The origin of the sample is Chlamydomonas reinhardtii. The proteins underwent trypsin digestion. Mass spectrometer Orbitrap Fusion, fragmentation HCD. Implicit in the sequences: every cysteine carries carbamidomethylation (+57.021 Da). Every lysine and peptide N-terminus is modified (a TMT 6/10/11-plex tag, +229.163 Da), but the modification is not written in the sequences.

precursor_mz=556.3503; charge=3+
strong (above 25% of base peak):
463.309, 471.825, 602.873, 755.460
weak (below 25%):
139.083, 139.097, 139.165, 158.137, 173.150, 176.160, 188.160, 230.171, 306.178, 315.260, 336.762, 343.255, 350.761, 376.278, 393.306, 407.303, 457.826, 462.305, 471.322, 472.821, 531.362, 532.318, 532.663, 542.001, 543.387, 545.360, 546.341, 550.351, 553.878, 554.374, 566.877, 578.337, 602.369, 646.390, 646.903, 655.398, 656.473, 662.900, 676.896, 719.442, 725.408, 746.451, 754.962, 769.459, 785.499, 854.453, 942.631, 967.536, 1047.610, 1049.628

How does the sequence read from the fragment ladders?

The precursor sits at m/z 556.3503 with charge 3+, so the neutral mass is 1666.029 Da.

For the y series, read from the C-terminus and start from water plus a proton (19.018):
y1 376.278: +357.260 = K(+229.16)
y2 463.309: +87.031 = S
y3 578.337: +115.028 = D
y4 725.408: +147.071 = F
y5 854.453: +129.045 = E
y6 967.536: +113.083 = L/I
From: last y ion; to: whole peptide (MH+); difference: 699.50 = a gap (could be K(+229.16) + L/I, after taking off the terminal +229.16, in either order)

Together the steps give <gap 699.50>LEFDSK, with each open stretch written as its mass. I and L are not distinguished.

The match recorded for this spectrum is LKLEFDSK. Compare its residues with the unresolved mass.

(+229.16)-LK(+229.16) accounts for the 699.50 gap (calc. 699.505).
Its calculated mass is 1666.027 Da, and the precursor gives 1666.029.

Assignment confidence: 0.99
Assigned peaks: 602.873 = b6^2 | 463.309 = y2 | 471.825 = b4^2 | 230.171 = intact tag | 725.408 = y4 | 662.900 = y7^2 | 550.351 = precursor-H2O^3 | 578.337 = y3 | 350.761 = b2^2 | 407.303 = b3^2 | 545.360 = b5^2 | 343.255 = b1 | 854.453 = y5 | 967.536 = y6 | 376.278 = y1 | 315.260 = a1 | 646.390 = b7^2